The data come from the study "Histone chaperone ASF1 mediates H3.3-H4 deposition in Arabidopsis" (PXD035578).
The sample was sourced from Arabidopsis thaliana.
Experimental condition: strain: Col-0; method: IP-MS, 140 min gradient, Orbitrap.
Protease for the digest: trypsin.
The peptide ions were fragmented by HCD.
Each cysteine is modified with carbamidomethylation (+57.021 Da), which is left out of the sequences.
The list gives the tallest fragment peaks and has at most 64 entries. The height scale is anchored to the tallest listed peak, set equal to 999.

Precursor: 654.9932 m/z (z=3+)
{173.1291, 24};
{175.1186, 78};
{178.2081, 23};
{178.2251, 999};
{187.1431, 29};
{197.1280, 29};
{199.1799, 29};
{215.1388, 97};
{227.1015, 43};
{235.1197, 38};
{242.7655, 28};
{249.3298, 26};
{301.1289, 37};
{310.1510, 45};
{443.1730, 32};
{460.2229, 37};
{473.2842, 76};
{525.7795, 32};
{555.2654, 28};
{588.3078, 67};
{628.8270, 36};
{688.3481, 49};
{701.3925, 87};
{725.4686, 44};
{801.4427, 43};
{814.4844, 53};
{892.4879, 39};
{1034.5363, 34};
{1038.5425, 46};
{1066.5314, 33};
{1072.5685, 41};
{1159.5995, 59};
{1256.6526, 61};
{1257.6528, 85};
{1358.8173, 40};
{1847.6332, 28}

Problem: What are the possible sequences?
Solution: TAHYPHPSEEILDANIR
Probability: 99%

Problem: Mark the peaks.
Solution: {"y1": 175.12, "b3": 310.15, "y4": 473.28, "y5": 588.31, "y11(2+)": 628.83, "b12(2+)": 688.35, "y6": 701.39, "y7": 814.48, "y9": 1072.57, "y10": 1159.60, "y11": 1256.65, "y11 iso1": 1257.65}